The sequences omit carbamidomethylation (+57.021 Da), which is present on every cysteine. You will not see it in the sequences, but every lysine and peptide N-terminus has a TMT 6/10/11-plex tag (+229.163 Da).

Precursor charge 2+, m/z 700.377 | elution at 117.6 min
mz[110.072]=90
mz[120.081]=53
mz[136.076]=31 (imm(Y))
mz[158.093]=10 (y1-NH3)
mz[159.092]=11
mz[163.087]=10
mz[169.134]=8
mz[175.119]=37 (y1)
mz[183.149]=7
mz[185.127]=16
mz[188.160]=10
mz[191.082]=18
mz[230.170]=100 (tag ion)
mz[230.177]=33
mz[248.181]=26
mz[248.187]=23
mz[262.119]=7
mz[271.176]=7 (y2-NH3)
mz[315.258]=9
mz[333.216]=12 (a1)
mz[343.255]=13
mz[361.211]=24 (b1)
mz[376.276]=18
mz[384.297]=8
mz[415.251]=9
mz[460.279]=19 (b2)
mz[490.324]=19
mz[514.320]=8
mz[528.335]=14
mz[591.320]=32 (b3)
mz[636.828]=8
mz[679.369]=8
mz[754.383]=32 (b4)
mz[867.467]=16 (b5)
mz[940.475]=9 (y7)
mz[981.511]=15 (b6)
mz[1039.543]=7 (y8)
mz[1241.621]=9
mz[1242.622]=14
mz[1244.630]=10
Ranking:
* MVMYLNMLR: secure, 99%
PTMs: only the fixed ones
Calculated monoisotopic mass: 1398.7389 Da
Explained intensity: 43%
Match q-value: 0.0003
Protein match: Sorting nexin-27 (SNX27, Q96L92)
Species: Homo sapiens
Observed mass: 1398.739 Da
Residues whose order the peaks leave open: M7-L8

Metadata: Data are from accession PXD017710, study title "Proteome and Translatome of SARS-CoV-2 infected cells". Sample from Homo sapiens. Sample details: run type: fraction series; material: cells; fraction: 8. Protein cleavage by trypsin. The fragmentation method was HCD, and the measurements were made on Q Exactive HF.